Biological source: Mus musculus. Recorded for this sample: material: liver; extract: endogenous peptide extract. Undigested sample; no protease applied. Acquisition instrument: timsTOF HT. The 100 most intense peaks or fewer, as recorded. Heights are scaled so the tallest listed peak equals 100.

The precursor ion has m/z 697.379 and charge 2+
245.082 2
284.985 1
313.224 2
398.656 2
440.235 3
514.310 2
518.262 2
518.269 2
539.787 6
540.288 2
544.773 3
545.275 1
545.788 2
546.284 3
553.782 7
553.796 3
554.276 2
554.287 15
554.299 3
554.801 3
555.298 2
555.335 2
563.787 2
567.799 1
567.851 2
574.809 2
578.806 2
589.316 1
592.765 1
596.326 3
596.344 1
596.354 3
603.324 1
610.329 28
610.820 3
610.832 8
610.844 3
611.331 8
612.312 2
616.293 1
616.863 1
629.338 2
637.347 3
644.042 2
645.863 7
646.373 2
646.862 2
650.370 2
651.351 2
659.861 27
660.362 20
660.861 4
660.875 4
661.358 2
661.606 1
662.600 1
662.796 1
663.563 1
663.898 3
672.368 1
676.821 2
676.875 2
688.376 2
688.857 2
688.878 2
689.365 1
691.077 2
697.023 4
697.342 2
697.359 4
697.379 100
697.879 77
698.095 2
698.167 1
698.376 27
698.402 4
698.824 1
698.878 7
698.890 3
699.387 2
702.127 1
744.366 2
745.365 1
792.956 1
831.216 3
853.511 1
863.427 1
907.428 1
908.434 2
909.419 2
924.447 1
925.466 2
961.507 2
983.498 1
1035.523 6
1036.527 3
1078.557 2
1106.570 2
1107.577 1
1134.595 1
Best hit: ASKARDDYKALVG (99%)
Elemental formula: C60H100N18O20
Source protein: Ras GTPase-activating-like protein IQGAP2 (Iqgap2, Q3UQ44)
Identified fragments: b5 at 514.310, b6 +D at 629.338, b7 +D at 744.366, b8 +Y at 907.428, b9 +K at 1035.523, b9(2+) at 518.262, b10 +A at 1106.570, b10(2+) at 553.782, b11(2+) +L at 610.329, b12(2+) +V at 659.861, b6-17 at 612.312, b10-18(2+) at 544.773, b12-17(2+) at 651.351, parent-18(2+) at 688.376, parent-17(2+) at 688.857, parent(2+) at 697.379, int KAL at 313.224, b10-18(2+) M+1 at 545.275, b11(2+) M+1 at 610.832, b11(2+) M+2 at 611.331, b12(2+) M+1 at 660.362, b12(2+) M+2 at 660.861, b12(2+) M+3 at 661.358, parent-18(2+) M+1 at 688.878, parent-17(2+) M+1 at 689.365, parent(2+) M+1 at 697.879, parent(2+) M+2 at 698.376, parent(2+) M+3 at 698.878, b7 M+1 at 745.365, b9 M+1 at 1036.527, b10 M+1 at 1107.577